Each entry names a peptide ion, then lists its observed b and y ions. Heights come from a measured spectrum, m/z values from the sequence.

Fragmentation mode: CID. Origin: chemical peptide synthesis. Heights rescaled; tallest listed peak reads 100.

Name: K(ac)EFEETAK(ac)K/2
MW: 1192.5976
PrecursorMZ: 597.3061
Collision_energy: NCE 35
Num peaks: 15
300.155 29 b2
317.218 16 y2
388.255 14 y3
447.224 21 b3
489.303 24 y4
512.253 2 y8(2+)
576.266 15 b4
618.346 21 y5
705.309 12 b5
747.388 26 y6
806.357 4 b6
877.394 9 b7
894.457 100 y7
1023.499 5 y8
1047.499 13 b8

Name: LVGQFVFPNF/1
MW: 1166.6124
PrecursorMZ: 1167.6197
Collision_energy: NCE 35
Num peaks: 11
377.182 7 y3
524.250 29 y4
545.308 6 b5
623.319 3 y5
644.377 11 b6
770.387 6 y6
791.445 100 b7
888.498 4 b8
898.446 2 y7
955.467 8 y8
1002.541 15 b9

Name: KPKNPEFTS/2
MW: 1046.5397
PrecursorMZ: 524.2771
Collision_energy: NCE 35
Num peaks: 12
207.098 19 y2
226.155 12 b2
354.250 10 b3
421.232 25 b7(2+)
460.230 13 y8(2+)
468.293 12 b4
471.756 100 b8(2+)
580.261 15 y5
694.388 15 b6
822.399 13 y7
841.457 33 b7
919.452 21 y8